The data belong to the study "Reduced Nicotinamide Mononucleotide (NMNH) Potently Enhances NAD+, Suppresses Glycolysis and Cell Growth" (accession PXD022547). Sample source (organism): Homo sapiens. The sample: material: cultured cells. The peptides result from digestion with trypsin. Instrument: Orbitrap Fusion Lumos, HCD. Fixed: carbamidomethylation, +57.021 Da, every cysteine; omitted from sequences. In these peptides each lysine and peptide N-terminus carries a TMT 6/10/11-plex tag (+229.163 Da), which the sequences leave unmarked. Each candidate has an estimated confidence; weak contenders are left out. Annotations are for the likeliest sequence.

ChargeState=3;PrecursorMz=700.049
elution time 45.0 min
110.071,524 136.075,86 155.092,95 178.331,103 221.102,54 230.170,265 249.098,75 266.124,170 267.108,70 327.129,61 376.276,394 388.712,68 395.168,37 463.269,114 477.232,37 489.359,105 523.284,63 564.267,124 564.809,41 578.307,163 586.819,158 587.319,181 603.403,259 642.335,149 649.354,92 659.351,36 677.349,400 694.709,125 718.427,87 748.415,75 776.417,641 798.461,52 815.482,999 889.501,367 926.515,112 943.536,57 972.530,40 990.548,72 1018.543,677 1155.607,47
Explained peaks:
376.276 y(1)
489.359 y(2)
603.403 y(3)
718.427 y(4)
815.482 y(5)
943.536 y(6)
477.232 b(2)
564.267 b(3)
677.349 b(4)
776.417 b(5)
889.501 b(6)
1018.543 b(7)
1155.607 b(8)
578.307 b(8) 2+
642.335 b(9) 2+
798.461 y(5)-NH3
926.515 y(6)-NH3
463.269 y(6)-H2O 2+
649.354 a(4)
990.548 a(7)
249.098 internal-EH-H2O
266.124 internal-HQ
267.108 internal-EH
327.129 internal-PDN
395.168 internal-EHQ
110.071 imm(H)
230.170 tag ion
Top candidate: SCSLVLEHQPDNIK
Reliability: 99%
Elemental formula: C85[13C]8H154N22[15N]2O28S
Monoisotopic mass: 2097.1294 Da
Cleavages seen: 12 of 13
From protein: Peptidyl-prolyl cis-trans isomerase FKBP8 (FKBP8, Q14318)
Position in protein: 294-307
Species: Homo sapiens
Neutral mass: 2097.125 Da
Order taken from the database: S1-C2